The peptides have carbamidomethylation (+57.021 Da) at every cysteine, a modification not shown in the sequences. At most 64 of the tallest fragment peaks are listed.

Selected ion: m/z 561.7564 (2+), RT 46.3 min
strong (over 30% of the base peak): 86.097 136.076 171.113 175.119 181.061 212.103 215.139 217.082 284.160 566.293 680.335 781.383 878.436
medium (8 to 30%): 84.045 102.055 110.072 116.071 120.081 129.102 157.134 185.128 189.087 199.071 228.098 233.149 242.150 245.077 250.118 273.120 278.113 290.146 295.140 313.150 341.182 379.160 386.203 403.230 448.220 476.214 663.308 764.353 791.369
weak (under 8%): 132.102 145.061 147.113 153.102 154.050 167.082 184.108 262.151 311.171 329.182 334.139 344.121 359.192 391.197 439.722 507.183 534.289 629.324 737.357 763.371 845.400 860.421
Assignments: 175.119: y1; 290.146: y2; 403.230: y3; 566.293: y4; 680.335: y5; 781.383: y6; 391.197: y6++; 878.436: y7; 439.722: y7++; 245.077: b2; 273.120: y2-NH3; 386.203: y3-NH3; 663.308: y5-NH3; 763.371: y6-H2O; 764.353: y6-NH3; 860.421: y7-H2O; 217.082: a2; 250.118: int. NY-CO; 278.113: int. NY; 295.140: int. PTN-H2O; 313.150: int. PTN; 379.160: int. TNY; 476.214: int. PTNY; 84.045: Imm-E-H2O; 86.097: Imm-L/I; 102.055: Imm-E; 136.076: Imm-Y
Proposed sequence: DEPTNYLDR - 0.99
Precursor mass error: -0.6 ppm
Cleavages seen: 7 of 8
Neutral mass: 1121.498 Da

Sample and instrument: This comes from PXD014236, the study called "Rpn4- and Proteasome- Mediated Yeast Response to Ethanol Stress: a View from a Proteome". Sample species: Saccharomyces cerevisiae. The sample: medium: YPD. Proteolytic enzyme: trypsin. Instrument | Q Exactive HF.